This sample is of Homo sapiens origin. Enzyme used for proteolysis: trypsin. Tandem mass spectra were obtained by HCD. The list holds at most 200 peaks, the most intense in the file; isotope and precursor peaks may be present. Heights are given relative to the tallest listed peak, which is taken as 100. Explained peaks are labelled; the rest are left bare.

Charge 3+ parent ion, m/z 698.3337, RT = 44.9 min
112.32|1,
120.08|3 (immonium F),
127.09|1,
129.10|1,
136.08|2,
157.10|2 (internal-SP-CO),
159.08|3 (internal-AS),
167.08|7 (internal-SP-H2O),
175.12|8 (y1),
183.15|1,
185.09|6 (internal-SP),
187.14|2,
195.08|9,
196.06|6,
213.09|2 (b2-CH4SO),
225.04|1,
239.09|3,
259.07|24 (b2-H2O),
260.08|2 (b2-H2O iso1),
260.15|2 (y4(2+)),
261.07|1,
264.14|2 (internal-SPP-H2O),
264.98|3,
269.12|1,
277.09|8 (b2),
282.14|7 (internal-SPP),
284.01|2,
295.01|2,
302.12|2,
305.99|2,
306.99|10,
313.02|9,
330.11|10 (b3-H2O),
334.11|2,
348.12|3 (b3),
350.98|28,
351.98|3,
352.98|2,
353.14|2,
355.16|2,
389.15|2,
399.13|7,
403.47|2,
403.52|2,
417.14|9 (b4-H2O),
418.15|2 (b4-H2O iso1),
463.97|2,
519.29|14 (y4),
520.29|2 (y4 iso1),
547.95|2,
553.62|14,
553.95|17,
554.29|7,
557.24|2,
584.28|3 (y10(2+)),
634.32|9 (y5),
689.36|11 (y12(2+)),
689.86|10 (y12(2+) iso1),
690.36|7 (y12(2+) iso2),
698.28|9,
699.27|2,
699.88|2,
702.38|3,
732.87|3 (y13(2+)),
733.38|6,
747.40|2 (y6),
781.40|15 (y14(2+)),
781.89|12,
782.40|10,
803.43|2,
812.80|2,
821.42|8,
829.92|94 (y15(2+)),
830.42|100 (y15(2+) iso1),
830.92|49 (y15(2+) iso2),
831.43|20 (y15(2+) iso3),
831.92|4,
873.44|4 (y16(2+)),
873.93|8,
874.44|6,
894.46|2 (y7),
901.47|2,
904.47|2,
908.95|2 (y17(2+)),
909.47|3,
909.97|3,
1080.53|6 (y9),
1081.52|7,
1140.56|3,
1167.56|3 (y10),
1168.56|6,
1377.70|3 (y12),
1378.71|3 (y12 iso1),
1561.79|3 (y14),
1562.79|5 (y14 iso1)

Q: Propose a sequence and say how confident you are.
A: EM[Oxidation]ASPPSPLSGEFLDTKDR (almost certain)

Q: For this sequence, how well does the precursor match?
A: That is an error of +0.5 ppm, since the calculated m/z is 698.3334.

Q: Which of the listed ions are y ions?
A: y1, y4, y5, y6, y7, y9, y10, y12, y13, y14, y15, y16 and y17.

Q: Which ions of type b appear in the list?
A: b2 and b3.

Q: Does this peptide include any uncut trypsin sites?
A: The number of missed sites is 1: after K17.